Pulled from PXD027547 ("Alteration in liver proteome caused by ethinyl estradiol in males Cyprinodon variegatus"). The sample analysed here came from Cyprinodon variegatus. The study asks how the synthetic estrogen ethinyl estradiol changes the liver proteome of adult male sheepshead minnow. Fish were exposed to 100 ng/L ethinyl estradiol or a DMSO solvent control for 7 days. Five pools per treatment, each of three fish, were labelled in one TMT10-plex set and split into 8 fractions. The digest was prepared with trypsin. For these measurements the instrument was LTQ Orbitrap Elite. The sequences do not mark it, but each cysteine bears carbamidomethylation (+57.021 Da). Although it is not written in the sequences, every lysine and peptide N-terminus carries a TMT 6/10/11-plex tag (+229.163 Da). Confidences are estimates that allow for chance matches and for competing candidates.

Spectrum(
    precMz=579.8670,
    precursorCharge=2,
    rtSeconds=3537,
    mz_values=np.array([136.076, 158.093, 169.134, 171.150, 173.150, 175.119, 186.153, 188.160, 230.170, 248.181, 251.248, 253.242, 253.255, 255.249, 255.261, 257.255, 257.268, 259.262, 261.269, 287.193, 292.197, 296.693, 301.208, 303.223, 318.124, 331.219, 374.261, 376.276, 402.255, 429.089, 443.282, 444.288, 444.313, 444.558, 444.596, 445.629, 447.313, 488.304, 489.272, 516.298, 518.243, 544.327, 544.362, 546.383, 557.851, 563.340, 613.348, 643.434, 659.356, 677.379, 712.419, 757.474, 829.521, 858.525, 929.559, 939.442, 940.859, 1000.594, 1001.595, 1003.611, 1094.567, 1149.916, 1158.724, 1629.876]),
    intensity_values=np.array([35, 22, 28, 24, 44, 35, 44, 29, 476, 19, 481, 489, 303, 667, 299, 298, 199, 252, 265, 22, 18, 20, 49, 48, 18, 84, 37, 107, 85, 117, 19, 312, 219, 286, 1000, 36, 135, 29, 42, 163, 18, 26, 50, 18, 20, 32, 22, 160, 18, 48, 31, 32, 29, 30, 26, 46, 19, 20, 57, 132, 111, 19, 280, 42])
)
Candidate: TANPVAK
Est. probability: 0.90
Error: +1.8 ppm; Matched intensity: 21%; Cleavages seen: 6 of 6; Organism: Cyprinodon variegatus; Order not fixed by the main ion series: none
What each peak is: [(230.170, "whole tag"), (303.223, "a1"), (331.219, "b1"), (374.261, "a2"), (376.276, "y1"), (402.255, "b2"), (447.313, "y2"), (488.304, "a3"), (516.298, "b3"), (546.383, "y3"), (613.348, "b4"), (643.434, "y4"), (712.419, "b5"), (757.474, "y5"), (1158.724, "p")]